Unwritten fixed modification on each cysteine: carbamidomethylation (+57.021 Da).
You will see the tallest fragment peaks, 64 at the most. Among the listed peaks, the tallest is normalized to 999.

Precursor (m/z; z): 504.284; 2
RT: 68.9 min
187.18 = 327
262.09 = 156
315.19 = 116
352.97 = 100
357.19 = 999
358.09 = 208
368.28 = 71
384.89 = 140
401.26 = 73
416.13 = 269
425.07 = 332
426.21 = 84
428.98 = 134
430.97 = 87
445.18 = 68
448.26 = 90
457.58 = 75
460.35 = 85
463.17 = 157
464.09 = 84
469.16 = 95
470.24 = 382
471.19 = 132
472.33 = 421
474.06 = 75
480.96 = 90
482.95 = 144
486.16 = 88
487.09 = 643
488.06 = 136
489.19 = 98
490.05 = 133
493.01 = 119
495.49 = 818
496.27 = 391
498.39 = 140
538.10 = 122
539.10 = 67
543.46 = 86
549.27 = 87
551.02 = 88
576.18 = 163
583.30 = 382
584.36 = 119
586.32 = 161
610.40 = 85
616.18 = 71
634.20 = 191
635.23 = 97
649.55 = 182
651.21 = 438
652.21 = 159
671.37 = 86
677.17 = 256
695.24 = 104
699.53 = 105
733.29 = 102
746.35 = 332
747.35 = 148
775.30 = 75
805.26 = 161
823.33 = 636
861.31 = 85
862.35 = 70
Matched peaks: 262.09 b2, 357.19 y3, 358.09 y3 isotope, 425.07 b3, 426.21 b3 isotope, 470.24 y4, 471.19 y4 isotope, 495.49 parent-H2O++, 538.10 b4, 583.30 y5, 584.36 y5 isotope, 634.20 b5-NH3, 635.23 b5-NH3 isotope, 651.21 b5, 652.21 b5 isotope, 746.35 y6, 747.35 y6 isotope, 861.31 b7
Match: M[+15.9949]NYLLPLK - 99%
Modifications: oxidation on M1 | Formula: C47H78N10O12S | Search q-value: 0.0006 | Species: Escherichia coli | Order taken from the database: M1-N2, P6-L7

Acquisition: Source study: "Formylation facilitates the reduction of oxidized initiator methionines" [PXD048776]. Derived from Escherichia coli. Experimental condition: method: C18 nanoLC, Orbitrap Fusion Lumos, positive mode, DDA CID. The protease here was trypsin. Fragmentation: CID. Fragment tolerance: 0.5 m/z.